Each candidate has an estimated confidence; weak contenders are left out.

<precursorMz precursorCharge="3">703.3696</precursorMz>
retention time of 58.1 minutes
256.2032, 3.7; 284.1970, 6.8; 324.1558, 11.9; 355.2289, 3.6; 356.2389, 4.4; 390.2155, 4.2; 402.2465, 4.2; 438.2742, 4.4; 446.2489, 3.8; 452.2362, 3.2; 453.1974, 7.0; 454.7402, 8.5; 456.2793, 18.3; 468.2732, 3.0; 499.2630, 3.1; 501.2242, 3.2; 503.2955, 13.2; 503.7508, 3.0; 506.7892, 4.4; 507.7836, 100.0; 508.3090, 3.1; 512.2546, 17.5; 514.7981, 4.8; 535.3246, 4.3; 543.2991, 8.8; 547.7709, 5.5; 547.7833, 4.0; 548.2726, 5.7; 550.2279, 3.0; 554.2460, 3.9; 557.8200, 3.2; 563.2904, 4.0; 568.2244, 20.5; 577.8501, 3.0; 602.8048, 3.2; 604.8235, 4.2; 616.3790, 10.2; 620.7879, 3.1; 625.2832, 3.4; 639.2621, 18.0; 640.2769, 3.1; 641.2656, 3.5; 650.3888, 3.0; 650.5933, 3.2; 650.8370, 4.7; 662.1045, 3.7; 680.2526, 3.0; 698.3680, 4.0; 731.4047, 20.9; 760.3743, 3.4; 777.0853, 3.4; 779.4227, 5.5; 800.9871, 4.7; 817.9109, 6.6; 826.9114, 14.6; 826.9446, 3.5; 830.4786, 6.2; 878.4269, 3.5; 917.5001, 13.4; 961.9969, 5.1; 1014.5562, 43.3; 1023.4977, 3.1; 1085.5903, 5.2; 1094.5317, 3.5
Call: [+57.0215]-ILATPPEEDAPSVDITNIR
Probability correct: 65%
Observed mass: 2107.087 Da
Peak identities:
402.2465	y3
503.2955	y4
616.3790	y5
731.4047	y6
830.4786	y7
917.5001	y8
1014.5562	y9
507.7836	y9²⁺
1085.5903	y10
543.2991	y10²⁺
826.9114	y15²⁺
284.1970	b2
355.2289	b3
456.2793	b4
650.3888	b6
779.4227	b7
1023.4977	b9
1094.5317	b10
499.2630	y9-NH3²⁺
817.9109	y15-H2O²⁺
438.2742	b4-H2O
535.3246	b5-H2O
256.2032	a2
324.1558	int PPE
453.1974	int PPEE
568.2244	int PPEED
639.2621	int PPEEDA

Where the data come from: Material from Bos taurus was analysed. The study examines the gut microbiome of a herd of rewilded cattle foraging on forest plants, grasses and seaweeds, using metagenomics, metaproteomics and plant DNA sequencing. Faecal samples from one collection period were analysed by metaproteomics to see which forages are digested and how microbial functions look. Recorded for this sample: material: feces; setting: rewilded free-ranging herd, forest and coastal foraging; extract: microbial cell protein, in-gel tryptic digest. The proteins underwent trypsin digestion. Note that the instrument was timsTOF Pro.